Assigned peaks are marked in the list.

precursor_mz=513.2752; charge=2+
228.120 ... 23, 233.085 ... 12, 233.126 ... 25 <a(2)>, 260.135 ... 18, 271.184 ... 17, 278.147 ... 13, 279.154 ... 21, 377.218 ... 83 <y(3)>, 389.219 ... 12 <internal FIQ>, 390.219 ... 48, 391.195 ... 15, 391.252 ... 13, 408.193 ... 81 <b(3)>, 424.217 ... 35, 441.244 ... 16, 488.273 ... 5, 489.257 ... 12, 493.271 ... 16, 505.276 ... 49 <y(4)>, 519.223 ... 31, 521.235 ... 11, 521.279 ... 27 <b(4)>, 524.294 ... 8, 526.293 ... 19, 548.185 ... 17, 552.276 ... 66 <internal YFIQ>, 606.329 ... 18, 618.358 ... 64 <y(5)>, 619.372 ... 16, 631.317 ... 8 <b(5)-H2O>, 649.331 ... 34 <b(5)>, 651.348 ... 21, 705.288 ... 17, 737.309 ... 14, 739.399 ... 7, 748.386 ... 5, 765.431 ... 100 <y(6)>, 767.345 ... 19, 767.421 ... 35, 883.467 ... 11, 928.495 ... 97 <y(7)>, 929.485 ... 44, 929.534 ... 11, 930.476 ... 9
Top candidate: PYFIQVMK [99%]
Formula: C50H76N10O11S
Error: -5.6 ppm
Measured neutral mass: 1024.536 Da
Cleavage: one end was not made by the enzyme

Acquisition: Organism of origin: Mus musculus. The sample: material: sperm from caudal epididymis; time: 8 weeks old; multiplexed genotypes: Tmem232 knockout and wild type. Digested with trypsin. What were the spectra measured on? timsTOF Pro. Where isotope peaks gave a fragment's charge, it was converted to its singly charged m/z.